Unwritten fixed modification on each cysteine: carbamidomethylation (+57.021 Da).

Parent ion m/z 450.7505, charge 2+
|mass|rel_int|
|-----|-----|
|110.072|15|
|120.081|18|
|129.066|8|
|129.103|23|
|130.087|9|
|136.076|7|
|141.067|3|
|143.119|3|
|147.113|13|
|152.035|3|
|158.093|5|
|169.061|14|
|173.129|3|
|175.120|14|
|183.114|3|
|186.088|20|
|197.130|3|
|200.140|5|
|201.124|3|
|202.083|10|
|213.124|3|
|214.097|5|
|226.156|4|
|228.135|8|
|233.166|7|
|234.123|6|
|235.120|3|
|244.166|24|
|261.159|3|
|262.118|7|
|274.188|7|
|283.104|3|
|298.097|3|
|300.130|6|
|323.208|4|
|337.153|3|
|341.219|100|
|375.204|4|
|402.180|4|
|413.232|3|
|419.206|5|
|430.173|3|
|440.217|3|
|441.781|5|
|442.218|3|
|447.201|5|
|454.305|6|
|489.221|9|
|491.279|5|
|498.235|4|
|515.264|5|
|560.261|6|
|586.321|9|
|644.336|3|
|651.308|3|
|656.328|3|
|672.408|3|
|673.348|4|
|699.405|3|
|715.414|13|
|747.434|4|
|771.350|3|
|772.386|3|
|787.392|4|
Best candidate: GQNFIPPK
Assignment confidence: confident, 99%
PTMs: none
Elemental formula: C42H65N11O11
Theoretical neutral mass: 899.4865 Da
Precursor error: -0.1 ppm
Intensity explained: 61%
Backbone bonds with an ion: 6 of 7
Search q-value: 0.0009
Measured neutral mass: 899.486 Da
Peptide ends: one end was not made by the enzyme
Interpreted peaks:
m/z 120.081: immonium F
m/z 129.103: y1-H2O
m/z 130.087: y1-NH3
m/z 147.113: y1
m/z 158.093: a2
m/z 169.061: b2-NH3
m/z 186.088: b2
m/z 226.156: y2-H2O
m/z 233.166: internal FI-CO
m/z 234.123: internal NF-CO
m/z 244.166: y2
m/z 261.159: internal FI
m/z 262.118: internal NF
m/z 283.104: b3-NH3
m/z 300.130: b3
m/z 323.208: y3-H2O
m/z 341.219: y3
m/z 375.204: internal NFI
m/z 419.206: a4
m/z 430.173: b4-NH3
m/z 447.201: b4
m/z 454.305: y4
m/z 715.414: y6

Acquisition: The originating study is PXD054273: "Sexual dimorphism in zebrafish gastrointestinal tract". Biological source: Danio rerio. Conditions of this sample: material: gastrointestinal tract. The digest was prepared with trypsin. Fragmentation by HCD; spectra measured on Q Exactive HF.